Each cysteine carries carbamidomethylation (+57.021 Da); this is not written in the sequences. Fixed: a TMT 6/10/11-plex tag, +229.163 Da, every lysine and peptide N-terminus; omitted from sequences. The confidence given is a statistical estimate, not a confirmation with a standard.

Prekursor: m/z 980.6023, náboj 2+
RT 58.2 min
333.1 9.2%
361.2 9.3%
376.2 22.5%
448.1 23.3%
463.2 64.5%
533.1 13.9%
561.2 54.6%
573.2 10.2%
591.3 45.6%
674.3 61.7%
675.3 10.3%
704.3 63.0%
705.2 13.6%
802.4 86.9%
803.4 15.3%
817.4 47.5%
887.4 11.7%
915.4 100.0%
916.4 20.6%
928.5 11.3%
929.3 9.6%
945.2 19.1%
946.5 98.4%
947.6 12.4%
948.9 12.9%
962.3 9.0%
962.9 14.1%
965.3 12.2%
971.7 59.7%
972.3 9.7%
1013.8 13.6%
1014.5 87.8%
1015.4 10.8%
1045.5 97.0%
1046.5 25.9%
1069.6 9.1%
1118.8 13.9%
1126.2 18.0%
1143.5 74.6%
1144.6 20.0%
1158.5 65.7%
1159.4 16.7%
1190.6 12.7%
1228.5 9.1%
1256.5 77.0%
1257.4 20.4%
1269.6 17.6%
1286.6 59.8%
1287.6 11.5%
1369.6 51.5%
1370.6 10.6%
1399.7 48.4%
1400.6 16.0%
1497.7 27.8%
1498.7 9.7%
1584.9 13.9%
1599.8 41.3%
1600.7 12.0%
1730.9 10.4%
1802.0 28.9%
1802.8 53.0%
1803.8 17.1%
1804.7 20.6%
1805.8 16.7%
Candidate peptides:
* MSLLQLVEILQSK | secure, 99%
PTMs: only the fixed ones | Formula: C83[13C]8H160N18[15N]2O24S | Theoretical neutral mass: 1959.1844 Da | Source protein: Unconventional myosin-Ic (MYO1C, O00159) | Residues: 606-618 | Observed mass: 1959.190 Da | Residues the ladder does not order: none
Fragment matches:
- b6, 915.4
- y6, 946.5
- y7, 1045.5
- b7, 1014.5
- b5, 802.4
- b9, 1256.5
- b8, 1143.5
- y8, 1158.5
- y2, 463.2
- y4, 704.3
- b4, 674.3
- y9, 1286.6
- prec-H2O++, 971.7
- b3, 561.2
- y10, 1399.7
- y5, 817.4
- y3, 591.3
- y12, 1599.8
- b11, 1497.7
- y7 isotope, 1046.5
- b2, 448.1
- y1, 376.2
- b6 isotope, 916.4
- b9 isotope, 1257.4
- b8 isotope, 1144.6
- y9-NH3, 1269.6
- y8 isotope, 1159.4
- y10 isotope, 1400.6
- b5 isotope, 803.4
- b12, 1584.9
- a3, 533.1
- y4 isotope, 705.2
- y6 isotope, 947.6
- y12 isotope, 1600.7
- a6, 887.4
- y9 isotope, 1287.6
- y6-H2O, 928.5
- b7 isotope, 1015.4
- b4 isotope, 675.3
- y3-H2O, 573.2
- b11 isotope, 1498.7
- b1, 361.2
- a1, 333.1

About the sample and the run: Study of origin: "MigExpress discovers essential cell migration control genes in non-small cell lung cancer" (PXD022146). Organism(s): Homo sapiens. The proteins were cleaved with trypsin. Tandem mass spectra were obtained on Orbitrap Fusion Lumos by means of CID fragmentation. The fragment scans are low resolution (about ±0.5 m/z).